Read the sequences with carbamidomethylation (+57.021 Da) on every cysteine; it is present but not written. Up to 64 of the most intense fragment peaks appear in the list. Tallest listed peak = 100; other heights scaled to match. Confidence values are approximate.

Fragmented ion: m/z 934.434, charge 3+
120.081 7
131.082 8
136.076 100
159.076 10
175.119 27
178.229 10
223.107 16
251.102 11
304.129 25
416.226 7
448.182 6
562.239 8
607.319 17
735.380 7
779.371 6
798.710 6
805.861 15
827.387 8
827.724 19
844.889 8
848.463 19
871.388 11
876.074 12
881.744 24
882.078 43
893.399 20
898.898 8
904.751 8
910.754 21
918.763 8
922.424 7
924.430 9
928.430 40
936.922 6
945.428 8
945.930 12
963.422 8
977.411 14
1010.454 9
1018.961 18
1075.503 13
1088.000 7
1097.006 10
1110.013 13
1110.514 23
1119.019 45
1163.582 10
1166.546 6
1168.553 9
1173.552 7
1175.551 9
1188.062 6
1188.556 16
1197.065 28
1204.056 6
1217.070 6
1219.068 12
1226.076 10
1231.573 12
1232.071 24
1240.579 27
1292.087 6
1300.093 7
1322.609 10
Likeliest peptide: ASYSGVSLFSNPVQYWEIQPSTFR, carrying a calcium ion in place of two protons (+37.947 Da) at an undetermined site
Reliability: 0.90
Protein's organism: Homo sapiens | Precursor neutral mass: 2800.280 Da
Ions assigned: imm(F) (120.081), a2 (131.082), imm(Y) (136.076), b2 (159.076), y1 (175.119), internal-SY-28 (223.107), internal-SY (251.102), b3-18 (304.129), b5-18 (448.182), y5 (607.319), y6 (735.380), y21^3 (827.387), y21^3 isotope (827.724), y13^2 (844.889), y7 (848.463), y22^3 (881.744), y22^3 isotope (882.078), y14-17^2 (893.399), y23^3 (910.754), prec-18^3 (928.430), y15-17^2 (936.922), y15^2 (945.428), y15^2 isotope (945.930), y16-17^2 (1010.454), y16^2 (1018.961), y17^2 (1075.503), y18-18^2 (1110.013), y18-17^2 (1110.514), y18^2 (1119.019), y19^2 (1168.553), y20-18^2 (1188.062), y20-17^2 (1188.556), y20^2 (1197.065), y21-18^2 (1231.573), y21-17^2 (1232.071), y21^2 (1240.579)

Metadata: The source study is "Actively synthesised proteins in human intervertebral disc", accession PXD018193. Sample organism: Homo sapiens. The sample: material: annulus fibrosus; treatment: ex vivo explant culture with heavy arginine and lysine in hypoxia (1% oxygen); time: 7 days; medium: arginine- and lysine-free alpha-MEM with 10% dialysed FBS, Arg6 and Lys4. Proteolysis: trypsin. Recorded with HCD fragmentation (instrument: Orbitrap Fusion Lumos).